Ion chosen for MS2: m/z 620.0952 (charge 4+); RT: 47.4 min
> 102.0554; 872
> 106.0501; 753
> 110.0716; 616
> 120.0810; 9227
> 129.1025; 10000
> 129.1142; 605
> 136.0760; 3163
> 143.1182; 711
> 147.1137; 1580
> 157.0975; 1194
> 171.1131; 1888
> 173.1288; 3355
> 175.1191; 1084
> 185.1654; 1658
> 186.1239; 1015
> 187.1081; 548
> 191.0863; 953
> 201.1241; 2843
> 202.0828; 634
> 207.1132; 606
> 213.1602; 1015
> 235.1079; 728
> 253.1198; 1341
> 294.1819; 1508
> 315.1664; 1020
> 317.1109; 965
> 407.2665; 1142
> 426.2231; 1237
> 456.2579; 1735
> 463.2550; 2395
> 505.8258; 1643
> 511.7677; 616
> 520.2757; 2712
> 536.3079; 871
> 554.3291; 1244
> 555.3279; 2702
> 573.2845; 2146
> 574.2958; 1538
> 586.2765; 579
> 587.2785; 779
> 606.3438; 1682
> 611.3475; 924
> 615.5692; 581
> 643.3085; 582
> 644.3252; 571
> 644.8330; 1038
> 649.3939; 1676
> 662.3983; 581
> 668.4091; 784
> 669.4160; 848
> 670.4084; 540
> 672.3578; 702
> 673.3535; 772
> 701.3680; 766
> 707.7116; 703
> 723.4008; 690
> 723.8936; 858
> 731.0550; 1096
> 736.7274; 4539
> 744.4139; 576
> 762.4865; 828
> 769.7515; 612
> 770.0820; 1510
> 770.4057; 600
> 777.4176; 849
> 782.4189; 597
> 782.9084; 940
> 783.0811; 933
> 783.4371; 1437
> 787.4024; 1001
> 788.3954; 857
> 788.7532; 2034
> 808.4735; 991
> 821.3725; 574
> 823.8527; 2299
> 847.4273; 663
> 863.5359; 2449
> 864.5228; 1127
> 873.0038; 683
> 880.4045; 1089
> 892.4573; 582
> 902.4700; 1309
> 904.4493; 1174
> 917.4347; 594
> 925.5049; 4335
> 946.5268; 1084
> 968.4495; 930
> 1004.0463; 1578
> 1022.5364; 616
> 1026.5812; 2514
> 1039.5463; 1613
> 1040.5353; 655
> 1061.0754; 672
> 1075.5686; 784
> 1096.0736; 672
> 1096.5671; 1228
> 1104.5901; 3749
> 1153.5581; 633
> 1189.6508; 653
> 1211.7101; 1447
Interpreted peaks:
147.1137 y1
294.1819 y2
407.2665 y3
536.3079 y4
649.3939 y5
762.4865 y6
863.5359 y7
1026.5812 y8
1211.7101 y10
606.3438 y10(2+)
808.4735 y13(2+)
873.0038 y14(2+)
946.5268 y15(2+)
1004.0463 y16(2+)
1061.0754 y17(2+)
707.7116 y17(3+)
1104.5901 y18(2+)
736.7274 y18(3+)
769.7515 y19(3+)
788.7532 y20(3+)
171.1131 b2
586.2765 b6
1153.5581 b10
129.1025 y1-18
1096.0736 y18-17(2+)
143.1182 a2
317.1109 int SND
102.0554 Imm-E
120.0810 Imm-F
136.0760 Imm-Y
770.0820 y19(3+) 13C
1096.5671 y18-17(2+) 13C
Hits:
1. LGVSNDFEKYLGKYTLLELFK | very likely
Elemental formula: C118H181N25O33; Share of listed intensity explained: 45%; Bonds covered: 18 of 20; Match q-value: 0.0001; Protein's organism: Methanococcus maripaludis; Neutral mass: 2476.352 Da; Order not shown by the fragments: K9-Y10, G12-K13
Apparently also in the isolation window: RGELVLNEYLKEIEDVFNHR, 4+, precursor 619.08. Ions: y1 175.1191, y3 426.2231, b4 456.2579, b5 555.3279, b6 668.4091, y5 672.3578

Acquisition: The study's record names Nitratidesulfovibrio vulgaris str. Hildenborough and Methanococcus maripaludis S2. Experimental condition: treatment: monoculture; material: whole cells; medium: CCMA medium, anaerobic, 37 °C; time: stationary phase. Cleaved with trypsin. MS instrument: Orbitrap Exploris 480 | fragmentation: HCD.